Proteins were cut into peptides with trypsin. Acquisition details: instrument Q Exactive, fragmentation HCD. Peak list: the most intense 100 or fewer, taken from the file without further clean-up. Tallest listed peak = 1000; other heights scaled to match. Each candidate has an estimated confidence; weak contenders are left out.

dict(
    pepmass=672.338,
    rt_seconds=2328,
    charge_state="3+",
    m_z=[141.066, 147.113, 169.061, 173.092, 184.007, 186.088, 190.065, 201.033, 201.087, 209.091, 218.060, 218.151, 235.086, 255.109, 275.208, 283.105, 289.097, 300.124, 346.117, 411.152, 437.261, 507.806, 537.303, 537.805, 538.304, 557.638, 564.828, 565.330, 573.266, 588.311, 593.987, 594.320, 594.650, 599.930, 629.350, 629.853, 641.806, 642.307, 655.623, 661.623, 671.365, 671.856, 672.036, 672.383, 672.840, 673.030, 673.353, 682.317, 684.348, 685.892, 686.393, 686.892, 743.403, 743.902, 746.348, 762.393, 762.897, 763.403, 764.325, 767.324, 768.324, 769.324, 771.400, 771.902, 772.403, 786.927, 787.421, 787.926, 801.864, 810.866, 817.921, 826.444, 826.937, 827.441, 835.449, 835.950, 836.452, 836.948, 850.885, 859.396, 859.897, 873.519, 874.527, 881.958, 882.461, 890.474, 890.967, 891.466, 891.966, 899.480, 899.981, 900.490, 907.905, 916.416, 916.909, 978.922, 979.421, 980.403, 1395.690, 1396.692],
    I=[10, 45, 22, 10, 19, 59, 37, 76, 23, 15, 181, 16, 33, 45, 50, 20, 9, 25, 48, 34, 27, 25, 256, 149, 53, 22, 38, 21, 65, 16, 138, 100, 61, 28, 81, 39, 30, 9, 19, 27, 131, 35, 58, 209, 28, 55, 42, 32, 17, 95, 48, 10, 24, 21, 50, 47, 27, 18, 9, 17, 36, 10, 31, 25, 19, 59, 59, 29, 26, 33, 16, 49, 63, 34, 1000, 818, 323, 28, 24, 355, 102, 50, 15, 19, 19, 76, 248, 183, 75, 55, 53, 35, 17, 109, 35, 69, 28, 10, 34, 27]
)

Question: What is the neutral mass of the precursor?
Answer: 2013.992 Da, i.e. (m/z − 1.00728) × 3.

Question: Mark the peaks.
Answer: 147.113 y1, 275.208 y2, 507.806 y9++, 564.828 y10++, 629.350 y11++, 685.892 y12++, 743.403 y13++, 786.927 y14++, 835.449 y15++, 899.480 y16++, 218.060 b2, 346.117 b3, 826.444 y15-H2O++, 826.937 y15-NH3++, 890.474 y16-H2O++, 890.967 y16-NH3++, 190.065 a2, 289.097 internal-C(cam)Q, 565.330 y10++ isotope, 629.853 y11++ isotope, 686.393 y12++ isotope, 686.892 y12++ 2nd isotope, 743.902 y13++ isotope, 787.421 y14++ isotope, 787.926 y14++ 2nd isotope, 827.441 y15-NH3++ isotope, 835.950 y15++ isotope, 836.452 y15++ 2nd isotope, 836.948 y15++ 3rd isotope, 891.466 y16-NH3++ isotope, 891.966 y16-NH3++ 2nd isotope, 899.981 y16++ isotope, 900.490 y16++ 2nd isotope

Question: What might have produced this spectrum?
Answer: GC(cam)QPSDIENPRGSQTIKK (confidence 0.99)

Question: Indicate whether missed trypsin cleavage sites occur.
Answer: The chain stayed uncut after R11 and K17, which makes 2.

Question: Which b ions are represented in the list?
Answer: b2 and b3.

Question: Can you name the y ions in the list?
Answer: y1, y2, y9, y10, y11, y12, y13, y14, y15 and y16.